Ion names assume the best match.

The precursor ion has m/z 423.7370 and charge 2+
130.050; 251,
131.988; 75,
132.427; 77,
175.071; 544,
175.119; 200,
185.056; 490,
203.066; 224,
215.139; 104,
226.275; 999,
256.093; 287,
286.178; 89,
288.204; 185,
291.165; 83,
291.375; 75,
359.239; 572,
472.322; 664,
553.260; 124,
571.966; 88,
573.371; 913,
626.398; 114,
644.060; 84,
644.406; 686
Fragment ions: {"175.119": "y1", "288.204": "y2", "359.239": "y3", "472.322": "y4", "573.371": "y5", "644.406": "y6", "203.066": "b2", "626.398": "y6-H2O", "185.056": "b2-H2O", "256.093": "b3-H2O", "175.071": "a2", "215.139": "internal-TL", "286.178": "internal-ATL"}
Likeliest peptide: DSATLAIR, 0.99
Modified residues: none; Chemical formula: C35H63N11O13; Calculated monoisotopic mass: 845.4607 Da; Precursor mass error: -1.5 ppm; Intensity explained: 73%; Order not fixed by the main ion series: D1-S2

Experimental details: Species in the dataset: Synechocystis sp. PCC 6803 and Chlamydomonas reinhardtii. Conditions of this sample: extract: co-immunoprecipitation eluate, in-gel trypsin digest. Protease for the digest: trypsin. Ions fragmented via HCD.